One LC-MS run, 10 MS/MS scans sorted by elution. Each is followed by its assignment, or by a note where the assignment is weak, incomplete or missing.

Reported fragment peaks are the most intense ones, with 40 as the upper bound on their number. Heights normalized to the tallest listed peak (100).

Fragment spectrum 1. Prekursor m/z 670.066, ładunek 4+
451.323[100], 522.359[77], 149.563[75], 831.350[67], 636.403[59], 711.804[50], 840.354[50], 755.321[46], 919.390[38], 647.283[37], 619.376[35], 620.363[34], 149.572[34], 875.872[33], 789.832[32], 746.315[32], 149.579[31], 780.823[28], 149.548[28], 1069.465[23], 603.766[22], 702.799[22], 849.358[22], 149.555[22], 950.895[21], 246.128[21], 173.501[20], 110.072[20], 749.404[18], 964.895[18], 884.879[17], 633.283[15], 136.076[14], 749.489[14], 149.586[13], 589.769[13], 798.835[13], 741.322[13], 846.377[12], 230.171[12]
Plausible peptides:
1) [TMTpro]-SLDEC[Carbamidomethyl]C[Carbamidomethyl]HSESSTAC[Carbamidomethyl]LNAK[TMTpro], probability 90%
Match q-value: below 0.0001; Measured neutral mass: 2676.235 Da
Labelled peaks: y(1) (451.323), y(2) (522.359), y(3) (636.403), b(9)++ (711.804), b(12)-H2O++ (840.354), b(10)++ (755.321), b(8)++ (647.283), y(3)-NH3 (619.376), b(3) (620.363), b(13)-H2O++ (875.872), b(11)-H2O++ (789.832), b(10)-H2O++ (746.315), b(6) (1069.465), b(7)++ (603.766), b(9)-H2O++ (702.799), b(12)++ (849.358), imm H (110.072), b(4) (749.404), b(14)++ (964.895), b(13)++ (884.879), y(4) (749.489), b(11)++ (798.835)

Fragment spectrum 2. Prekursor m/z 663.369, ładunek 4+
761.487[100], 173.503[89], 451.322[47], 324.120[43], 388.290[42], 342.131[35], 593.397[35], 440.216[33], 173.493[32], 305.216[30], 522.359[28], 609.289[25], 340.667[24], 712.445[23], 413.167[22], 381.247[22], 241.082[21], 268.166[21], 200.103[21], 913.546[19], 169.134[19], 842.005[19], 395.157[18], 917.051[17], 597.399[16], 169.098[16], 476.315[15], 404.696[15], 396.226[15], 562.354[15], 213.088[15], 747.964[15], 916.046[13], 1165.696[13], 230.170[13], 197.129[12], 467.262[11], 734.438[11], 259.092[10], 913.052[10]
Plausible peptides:
1) [Acetyl]-SETAPVAQAASTATEK[TMTpro]PAAAK[TMTpro], probability 99%
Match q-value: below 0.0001; Measured neutral mass: 2649.447 Da
Labelled peaks: y(5) (761.487), y(1) (451.322), b(3)-H2O (342.131), y(3) (593.397), whole tag (305.216), y(2) (522.359), b(6)-H2O (609.289), y(8)++ (712.445), b(4)-H2O (413.167), y(5)++ (381.247), b(2)-H2O (241.082), internal-APV (268.166), internal-AQ (200.103), internal-PV-CO (169.134), y(11)++ (842.005), y(6)++ (597.399), internal-AP (169.098), internal-PVAQ (396.226), internal-EK[TMTpro] (562.354), y(9)++ (747.964), internal-PV (197.129), internal-PVAQA (467.262), internal-ATEK[TMTpro] (734.438), b(2) (259.092)

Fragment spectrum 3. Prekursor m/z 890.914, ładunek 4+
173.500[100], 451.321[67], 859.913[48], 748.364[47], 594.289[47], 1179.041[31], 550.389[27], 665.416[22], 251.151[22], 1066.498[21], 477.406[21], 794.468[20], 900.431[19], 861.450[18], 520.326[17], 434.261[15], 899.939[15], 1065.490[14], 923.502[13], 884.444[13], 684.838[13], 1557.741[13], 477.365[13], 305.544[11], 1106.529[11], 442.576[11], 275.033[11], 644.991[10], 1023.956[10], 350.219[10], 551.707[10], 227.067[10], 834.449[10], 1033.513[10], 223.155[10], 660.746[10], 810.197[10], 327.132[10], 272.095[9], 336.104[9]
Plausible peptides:
1) [TMTpro]-EC[Carbamidomethyl]PGIQDTPESEDSTLEADDEK[TMTpro]SEDR, probability 90%
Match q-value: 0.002; Measured neutral mass: 3559.627 Da
Labelled peaks: b(4) (748.364), b(2) (594.289), b(5) (861.450), b(1) (434.261), y(13)++ (899.939), y(16)++ (1065.490), y(9)++ (684.838)

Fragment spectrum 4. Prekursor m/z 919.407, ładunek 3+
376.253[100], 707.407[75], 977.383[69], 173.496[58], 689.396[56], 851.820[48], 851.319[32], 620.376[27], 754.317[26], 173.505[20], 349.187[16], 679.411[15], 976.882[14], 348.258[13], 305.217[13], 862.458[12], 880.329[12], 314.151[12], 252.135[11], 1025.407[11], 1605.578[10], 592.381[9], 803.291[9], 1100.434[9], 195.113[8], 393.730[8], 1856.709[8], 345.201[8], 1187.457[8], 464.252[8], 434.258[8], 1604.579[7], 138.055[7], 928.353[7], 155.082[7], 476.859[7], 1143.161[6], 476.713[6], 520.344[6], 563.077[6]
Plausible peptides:
1) [TMTpro]-APFSPPPGPPC[Carbamidomethyl]C[Carbamidomethyl]SGSSDSTSGC[Carbamidomethyl]SR, probability 90%
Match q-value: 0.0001; Measured neutral mass: 2755.199 Da
Labelled peaks: b(1) (376.253), b(4) (707.407), b(4)-H2O (689.396), y(16)++ isotope (851.820), y(16)++ (851.319), b(3) (620.376), y(7) (754.317), internal-PPPG (349.187), a(4) (679.411), y(19)++ (976.882), a(1) (348.258), whole tag (305.217), internal-PPG (252.135), y(20)++ (1025.407), y(15) isotope (1605.578), a(3) (592.381), y(11) (1100.434), internal-PP (195.113), y(12) (1187.457), y(15) (1604.579), y(18)++ (928.353), internal-PG (155.082)

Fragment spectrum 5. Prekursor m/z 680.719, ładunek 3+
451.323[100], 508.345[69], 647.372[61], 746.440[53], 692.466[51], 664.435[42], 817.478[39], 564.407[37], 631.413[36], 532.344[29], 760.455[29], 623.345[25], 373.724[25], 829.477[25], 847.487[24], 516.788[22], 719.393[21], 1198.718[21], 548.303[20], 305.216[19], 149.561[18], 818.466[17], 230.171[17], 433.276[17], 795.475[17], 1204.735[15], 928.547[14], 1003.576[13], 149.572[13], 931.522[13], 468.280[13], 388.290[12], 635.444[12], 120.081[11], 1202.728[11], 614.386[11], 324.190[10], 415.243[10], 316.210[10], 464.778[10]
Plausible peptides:
1) [TMTpro]-QVVESVGNQMGVGK[TMTpro], probability 99%
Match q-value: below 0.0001; Measured neutral mass: 2039.135 Da
Labelled peaks: y(1) (451.323), y(2) (508.345), y(4) (664.435), b(3) (631.413), b(2) (532.344), b(4) (760.455), b(5)-H2O (829.477), b(5) (847.487), whole tag (305.216), b(1) (433.276), y(5) (795.475), b(6)-H2O (928.547), b(7) (1003.576), b(3)-NH3 (614.386)

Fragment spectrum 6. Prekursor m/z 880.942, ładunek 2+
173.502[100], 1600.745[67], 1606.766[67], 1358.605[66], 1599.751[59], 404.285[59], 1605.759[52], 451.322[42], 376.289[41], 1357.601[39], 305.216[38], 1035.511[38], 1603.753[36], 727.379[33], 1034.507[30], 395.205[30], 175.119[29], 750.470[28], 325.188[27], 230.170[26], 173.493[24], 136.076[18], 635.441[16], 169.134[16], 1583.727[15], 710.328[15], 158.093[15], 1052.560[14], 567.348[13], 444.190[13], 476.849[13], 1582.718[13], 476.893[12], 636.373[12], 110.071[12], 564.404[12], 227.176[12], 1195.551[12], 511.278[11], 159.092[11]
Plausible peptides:
1) [TMTpro]-VYC[Carbamidomethyl]PVQWEYGR, probability 99%
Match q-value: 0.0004; Measured neutral mass: 1759.869 Da
Labelled peaks: b(1) (404.285), a(1) (376.289), y(10) (1357.601), whole tag (305.216), y(8) isotope (1035.511), b(3) (727.379), y(8) (1034.507), y(3) (395.205), y(1) (175.119), internal-PVQ (325.188), imm Y (136.076), y(5) (710.328), y(1)-NH3 (158.093), b(2) (567.348), internal-QWE (444.190), imm W (159.092)

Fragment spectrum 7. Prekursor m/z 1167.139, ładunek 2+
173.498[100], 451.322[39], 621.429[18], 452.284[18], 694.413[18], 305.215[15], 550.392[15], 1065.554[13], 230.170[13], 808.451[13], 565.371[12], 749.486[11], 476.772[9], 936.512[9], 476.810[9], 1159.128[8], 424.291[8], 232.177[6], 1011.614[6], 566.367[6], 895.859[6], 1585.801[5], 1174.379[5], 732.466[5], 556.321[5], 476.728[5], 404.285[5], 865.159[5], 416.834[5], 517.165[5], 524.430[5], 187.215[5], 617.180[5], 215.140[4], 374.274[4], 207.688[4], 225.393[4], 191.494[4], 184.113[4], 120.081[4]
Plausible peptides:
1) [TMTpro]-FLENQEQEYVQAVK[TMTpro], probability 99%
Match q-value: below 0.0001; Measured neutral mass: 2332.263 Da
Labelled peaks: y(1) (451.322), y(3) (621.429), b(1) (452.284), b(3) (694.413), whole tag (305.215), y(2) (550.392), b(6) (1065.554), b(4) (808.451), b(2) (565.371), y(4) (749.486), b(5) (936.512), a(1) (424.291), y(6) (1011.614), y(4)-NH3 (732.466), imm F (120.081)

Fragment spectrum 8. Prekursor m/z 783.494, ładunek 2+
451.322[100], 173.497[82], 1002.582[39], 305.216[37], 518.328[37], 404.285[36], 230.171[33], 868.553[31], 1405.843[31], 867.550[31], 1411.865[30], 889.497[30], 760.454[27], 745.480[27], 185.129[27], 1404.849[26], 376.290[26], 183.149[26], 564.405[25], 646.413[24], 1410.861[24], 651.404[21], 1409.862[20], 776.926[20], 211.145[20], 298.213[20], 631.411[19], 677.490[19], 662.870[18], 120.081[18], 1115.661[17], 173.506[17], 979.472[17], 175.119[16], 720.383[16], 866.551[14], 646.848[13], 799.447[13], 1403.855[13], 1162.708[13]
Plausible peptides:
1) [TMTpro]-VNIEELLK[TMTpro], probability 99%
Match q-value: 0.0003; Measured neutral mass: 1564.973 Da
Labelled peaks: y(1) (451.322), b(6) (1002.582), whole tag (305.216), b(2) (518.328), b(1) (404.285), b(5) (889.497), b(4) (760.454), a(1) (376.290), y(2) (564.405), b(3) (631.411), y(3) (677.490), b(7) (1115.661), y(7) (1162.708)

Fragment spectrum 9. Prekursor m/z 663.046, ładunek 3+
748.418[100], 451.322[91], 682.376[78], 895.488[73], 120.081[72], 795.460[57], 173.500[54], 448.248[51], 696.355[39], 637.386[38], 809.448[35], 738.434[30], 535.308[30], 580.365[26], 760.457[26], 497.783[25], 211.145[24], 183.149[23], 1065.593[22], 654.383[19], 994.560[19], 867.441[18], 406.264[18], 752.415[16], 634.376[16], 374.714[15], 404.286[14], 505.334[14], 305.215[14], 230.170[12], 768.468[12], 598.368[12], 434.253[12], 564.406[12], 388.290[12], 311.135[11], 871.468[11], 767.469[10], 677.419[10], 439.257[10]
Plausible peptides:
1) [TMTpro]-TVENFVALATGEK[TMTpro], probability 90%
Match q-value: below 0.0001; Measured neutral mass: 1986.116 Da
Labelled peaks: b(4) (748.418), y(1) (451.322), b(5) (895.488), imm F (120.081), y(3) (637.386), y(4) (738.434), y(2) (580.365), b(7) (1065.593), b(6) (994.560), b(1) (406.264), b(3) (634.376), b(2) (505.334), whole tag (305.215)

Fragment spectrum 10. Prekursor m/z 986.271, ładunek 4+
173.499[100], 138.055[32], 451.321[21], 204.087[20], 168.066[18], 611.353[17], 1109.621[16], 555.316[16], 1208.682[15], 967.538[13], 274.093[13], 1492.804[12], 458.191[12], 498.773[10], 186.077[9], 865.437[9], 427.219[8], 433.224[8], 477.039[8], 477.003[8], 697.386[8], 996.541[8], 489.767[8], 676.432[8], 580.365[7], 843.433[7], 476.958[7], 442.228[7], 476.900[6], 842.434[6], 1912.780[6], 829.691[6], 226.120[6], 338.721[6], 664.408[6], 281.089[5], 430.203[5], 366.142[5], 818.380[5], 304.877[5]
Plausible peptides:
1) [TMTpro]-DYVNSLLVQGGVGSLPGTSDSVPTLDVENIC[Carbamidomethyl]K[TMTpro], probability 60%
Measured neutral mass: 3941.055 Da
Labelled peaks: y(1) (451.321), y(2) (611.353), b(7) (1109.621), a(2) (555.316), b(8) (1208.682), y(10) (1492.804), internal-DVEN (458.191), b(5)-H2O (865.437), internal-PTLD (427.219), b(6) (996.541)

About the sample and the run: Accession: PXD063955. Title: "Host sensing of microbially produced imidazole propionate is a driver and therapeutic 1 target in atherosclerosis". Taxonomy: Mus musculus. Protein cleavage by trypsin. Mass spectrometer: Orbitrap Fusion. Fragmentation method: HCD.